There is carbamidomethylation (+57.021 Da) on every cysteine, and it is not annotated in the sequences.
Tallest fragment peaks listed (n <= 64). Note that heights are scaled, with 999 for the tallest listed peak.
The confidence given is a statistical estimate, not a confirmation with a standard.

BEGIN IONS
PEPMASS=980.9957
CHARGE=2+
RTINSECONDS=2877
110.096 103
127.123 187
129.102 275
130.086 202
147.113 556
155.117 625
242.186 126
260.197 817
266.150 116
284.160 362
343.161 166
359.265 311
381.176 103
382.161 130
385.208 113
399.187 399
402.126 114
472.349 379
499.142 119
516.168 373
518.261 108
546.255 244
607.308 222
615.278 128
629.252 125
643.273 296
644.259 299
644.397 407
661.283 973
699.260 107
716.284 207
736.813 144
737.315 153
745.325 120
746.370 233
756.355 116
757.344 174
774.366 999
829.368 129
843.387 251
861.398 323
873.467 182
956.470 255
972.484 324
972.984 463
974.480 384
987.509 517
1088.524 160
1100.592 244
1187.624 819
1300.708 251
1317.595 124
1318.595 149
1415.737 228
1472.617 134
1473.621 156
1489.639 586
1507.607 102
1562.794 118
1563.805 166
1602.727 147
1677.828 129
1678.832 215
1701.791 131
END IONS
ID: (+26)-KEDFDISINNDGDLVIK 0.90
Mods: an acetaldehyde adduct on the N-terminus
Monoisotopic mass: 1959.9789 Da
Error: -1.1 ppm
Share of listed intensity explained: 90%
Measured neutral mass: 1959.977 Da
Annotation: a1 127.123 | y1-18 129.102 | y1-17 130.086 | y1 147.113 | b1 155.117 | y2-18 242.186 | y2 260.197 | b2-18 266.150 | b2 284.160 | y3 359.265 | b3-18 381.176 | b3-17 382.161 | int GDLV 385.208 | b3 399.187 | int NDGD 402.126 | y4 472.349 | a4 518.261 | b4 546.255 | b5-18 643.273 | b5-17 644.259 | y6 644.397 | b5 661.283 | b13-17^2 736.813 | b13-17^2 M+1 737.315 | b13^2 745.325 | a6 746.370 | b6-18 756.355 | b6-17 757.344 | b6 774.366 | b7-18 843.387 | b7 861.398 | y8 873.467 | b8-18 956.470 | prec-17^2 972.484 | prec-17^2 M+1 972.984 | b8 974.480 | y9 987.509 | b9 1088.524 | y10 1100.592 | y11 1187.624 | y12 1300.708 | b11 1317.595 | b11 M+1 1318.595 | y13 1415.737 | b13-17 1472.617 | b13-17 M+1 1473.621 | b13 1489.639 | y14 1562.794 | y14 M+1 1563.805 | b14 1602.727 | y15 1677.828 | y15 M+1 1678.832 | b15 1701.791

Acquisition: Source species: Prevotella intermedia ATCC 25611 = DSM 20706. Protein digestion was performed with trypsin. These spectra were measured on Orbitrap Fusion Lumos.